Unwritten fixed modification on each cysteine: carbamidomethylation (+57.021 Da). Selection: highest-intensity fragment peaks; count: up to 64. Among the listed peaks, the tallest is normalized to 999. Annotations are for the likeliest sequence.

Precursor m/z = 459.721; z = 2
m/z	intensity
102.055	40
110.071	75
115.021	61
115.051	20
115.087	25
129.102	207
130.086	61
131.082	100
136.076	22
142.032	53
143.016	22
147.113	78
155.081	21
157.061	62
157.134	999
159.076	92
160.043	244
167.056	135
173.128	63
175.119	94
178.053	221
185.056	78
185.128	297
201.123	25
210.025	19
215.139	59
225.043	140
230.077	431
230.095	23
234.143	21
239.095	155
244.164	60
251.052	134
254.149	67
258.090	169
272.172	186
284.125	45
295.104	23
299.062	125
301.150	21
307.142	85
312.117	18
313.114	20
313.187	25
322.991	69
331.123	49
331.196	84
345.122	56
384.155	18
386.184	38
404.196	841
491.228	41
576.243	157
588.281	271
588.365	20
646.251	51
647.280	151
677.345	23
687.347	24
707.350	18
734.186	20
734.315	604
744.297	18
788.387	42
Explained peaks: y1 (147.113) | y2 (307.142) | y3 (404.196) | y5 (576.243) | y6 (647.280) | y7 (734.315) | b2 (185.128) | y1-H2O (129.102) | y1-NH3 (130.086) | y3-H2O (386.184) | b3-H2O (254.149) | a2 (157.134) | a3 (244.164) | internal-SA-CO (131.082) | internal-SA (159.076) | internal-LS-CO (173.128) | internal-LS (201.123) | internal-PC-CO (230.095) | internal-PC (258.090) | internal-SAGD (331.123)
Best hit: ALSAGDPCK (prob. 0.99)
Organism: Homo sapiens
Neutral mass: 917.427 Da
Order taken from the database: A1-L2, G5-D6

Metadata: The sample derives from Homo sapiens. Recorded for this sample: material: ejaculated spermatozoa. Peptides were generated by digestion with trypsin. Dissociation method: HCD.